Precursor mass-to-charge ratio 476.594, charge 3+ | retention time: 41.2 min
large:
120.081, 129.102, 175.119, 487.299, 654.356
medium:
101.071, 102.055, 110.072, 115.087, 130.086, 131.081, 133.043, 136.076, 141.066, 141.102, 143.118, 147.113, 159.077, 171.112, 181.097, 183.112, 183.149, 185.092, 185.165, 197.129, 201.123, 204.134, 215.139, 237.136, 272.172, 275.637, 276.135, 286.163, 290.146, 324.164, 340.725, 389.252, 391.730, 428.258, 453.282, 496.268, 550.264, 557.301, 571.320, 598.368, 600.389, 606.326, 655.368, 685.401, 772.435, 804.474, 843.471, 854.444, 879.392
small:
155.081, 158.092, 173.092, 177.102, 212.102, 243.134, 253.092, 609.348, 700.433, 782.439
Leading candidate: KE[Carbamidomethyl]WDLKPIADR (less likely); or KEWDLK[Carbamidomethyl]PIADR (less likely)
Too few site-determining ions to place the modification firmly.
Observed mass: 1426.760 Da
Peak identities for the first candidate:
175.119,y1
571.320,y5
290.146,y2
181.097,y3^2
286.163,y5^2
557.301,y9^2
158.092,y1-NH3

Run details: Organism(s): Homo sapiens. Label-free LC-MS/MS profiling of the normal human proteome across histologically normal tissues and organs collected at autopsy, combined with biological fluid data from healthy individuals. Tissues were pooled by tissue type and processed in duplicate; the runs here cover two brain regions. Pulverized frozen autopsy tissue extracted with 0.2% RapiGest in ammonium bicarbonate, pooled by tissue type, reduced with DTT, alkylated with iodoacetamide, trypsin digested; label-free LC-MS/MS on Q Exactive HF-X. The digestion used trypsin. Peptide fragmentation: HCD.